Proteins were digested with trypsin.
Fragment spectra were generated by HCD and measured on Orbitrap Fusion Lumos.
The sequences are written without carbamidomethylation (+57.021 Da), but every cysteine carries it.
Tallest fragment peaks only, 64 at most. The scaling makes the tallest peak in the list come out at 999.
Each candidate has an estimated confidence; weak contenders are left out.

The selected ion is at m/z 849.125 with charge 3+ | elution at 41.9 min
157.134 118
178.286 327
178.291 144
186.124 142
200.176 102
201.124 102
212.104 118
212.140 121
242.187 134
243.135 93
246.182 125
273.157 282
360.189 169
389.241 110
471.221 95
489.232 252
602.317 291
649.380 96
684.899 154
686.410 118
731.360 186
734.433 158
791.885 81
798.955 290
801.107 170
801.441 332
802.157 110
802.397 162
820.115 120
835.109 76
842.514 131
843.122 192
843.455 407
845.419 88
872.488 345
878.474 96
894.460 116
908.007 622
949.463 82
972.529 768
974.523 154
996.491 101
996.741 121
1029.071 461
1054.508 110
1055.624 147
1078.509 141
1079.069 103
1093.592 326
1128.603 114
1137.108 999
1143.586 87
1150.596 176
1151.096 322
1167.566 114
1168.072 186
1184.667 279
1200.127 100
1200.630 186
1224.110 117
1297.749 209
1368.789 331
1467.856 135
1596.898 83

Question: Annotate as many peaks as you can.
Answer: 246.18 y2 +VK; 389.24 y3 +E[Methyl]; 686.41 y6 +PTV; 842.51 y7 +R; 1055.62 y9 +NV; 1184.67 y10 +E; 1297.75 y11 +L; 649.38 y11²⁺; 1368.79 y12 +A; 684.90 y12²⁺; 1467.86 y13 +V; 734.43 y13²⁺; 1596.90 y14 +E; 798.96 y14²⁺; 872.49 y15²⁺ +F; 908.01 y16²⁺ +A; 972.53 y17²⁺ +E; 1029.07 y18²⁺ +L; 1093.59 y19²⁺ +E; 1137.11 y20²⁺ +S; 801.11 y21³⁺ +K; 820.12 y22³⁺ +G; 273.16 b3 +SGK; 360.19 b4 +S; 489.23 b5 +E; 602.32 b6 +L; 731.36 b7 +E; 802.40 b8 +A; 949.46 b9 +F; 1078.51 b10 +E; 1079.07 b20²⁺; 1150.60 b21²⁺ +E[Methyl]; 1200.13 b22²⁺ +V; 1128.60 y20-NH3²⁺; 471.22 b5-H2O; 843.12 p-H2O³⁺; 843.46 p-NH3³⁺; 186.12 int GK; 201.12 int TV; 243.14 int EL; 801.44 y21³⁺ 13C; 1151.10 b21²⁺ 13C; 1200.63 b22²⁺ 13C

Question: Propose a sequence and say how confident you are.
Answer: SGKSELEAFEVALENVRPTVE[Methyl]VK 0.90